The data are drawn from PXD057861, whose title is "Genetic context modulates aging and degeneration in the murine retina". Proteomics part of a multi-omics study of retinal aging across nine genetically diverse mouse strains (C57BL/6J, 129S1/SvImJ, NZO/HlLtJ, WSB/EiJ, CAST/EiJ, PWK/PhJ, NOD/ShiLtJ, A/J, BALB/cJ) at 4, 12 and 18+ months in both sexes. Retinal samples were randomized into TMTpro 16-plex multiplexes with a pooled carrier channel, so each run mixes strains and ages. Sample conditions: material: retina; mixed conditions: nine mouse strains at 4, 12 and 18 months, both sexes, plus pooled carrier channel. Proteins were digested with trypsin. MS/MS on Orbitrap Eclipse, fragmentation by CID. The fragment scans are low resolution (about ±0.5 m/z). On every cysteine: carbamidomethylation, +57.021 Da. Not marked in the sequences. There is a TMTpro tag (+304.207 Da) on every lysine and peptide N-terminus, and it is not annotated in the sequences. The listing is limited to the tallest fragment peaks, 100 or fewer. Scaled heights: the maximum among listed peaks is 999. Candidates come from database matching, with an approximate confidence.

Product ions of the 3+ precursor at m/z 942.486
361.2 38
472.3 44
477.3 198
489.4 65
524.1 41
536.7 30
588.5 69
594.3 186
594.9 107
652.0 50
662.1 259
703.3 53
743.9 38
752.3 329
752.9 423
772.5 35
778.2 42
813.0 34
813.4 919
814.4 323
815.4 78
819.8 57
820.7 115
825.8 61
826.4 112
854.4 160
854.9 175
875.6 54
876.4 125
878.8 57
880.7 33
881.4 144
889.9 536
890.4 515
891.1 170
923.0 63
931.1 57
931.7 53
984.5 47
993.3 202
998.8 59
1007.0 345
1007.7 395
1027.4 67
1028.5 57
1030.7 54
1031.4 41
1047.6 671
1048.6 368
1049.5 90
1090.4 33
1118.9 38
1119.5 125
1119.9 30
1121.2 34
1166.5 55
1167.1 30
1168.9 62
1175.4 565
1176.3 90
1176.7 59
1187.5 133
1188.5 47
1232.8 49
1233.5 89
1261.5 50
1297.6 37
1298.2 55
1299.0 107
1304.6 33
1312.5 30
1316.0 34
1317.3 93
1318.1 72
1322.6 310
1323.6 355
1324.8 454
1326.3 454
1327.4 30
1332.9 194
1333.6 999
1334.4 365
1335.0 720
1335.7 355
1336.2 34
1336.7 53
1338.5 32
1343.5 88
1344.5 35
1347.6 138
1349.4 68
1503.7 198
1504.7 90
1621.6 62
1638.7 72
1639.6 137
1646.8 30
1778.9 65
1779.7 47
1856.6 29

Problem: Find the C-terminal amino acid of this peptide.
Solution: Arginine, written R.

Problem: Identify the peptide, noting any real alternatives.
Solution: {"GDYKDNSDFGAPHPQVQSVR": "99%"}

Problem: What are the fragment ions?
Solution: 361.2 -> y3, 489.4 -> y4, 813.4 -> y7, 1047.6 -> y9, 1322.6 -> y12, 662.1 -> y12(2+), 1638.7 -> y15, 819.8 -> y15(2+), 1232.8 -> y19(2+), 477.3 -> b2, 1187.5 -> b5, 594.3 -> b5(2+), 1503.7 -> b8, 752.3 -> b8(2+), 826.4 -> b9(2+), 854.9 -> b10(2+), 1778.9 -> b11, 889.9 -> b11(2+), 1007.0 -> b13(2+), 1119.5 -> b15(2+), 1233.5 -> b17(2+), 1326.3 -> b19(2+), 472.3 -> y4-NH3, 1304.6 -> y12-H2O, 1317.3 -> b19-H2O(2+), 881.4 -> b11-NH3(2+) or b11-H2O(2+), 1175.4 -> y18(2+) or y11, 814.4 -> y7 isotope, 1048.6 -> y9 isotope, 1188.5 -> b5 isotope, 1504.7 -> b8 isotope, 1779.7 -> b11 isotope

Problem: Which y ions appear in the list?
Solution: y3, y4, y7, y9, y12, y15 and y19.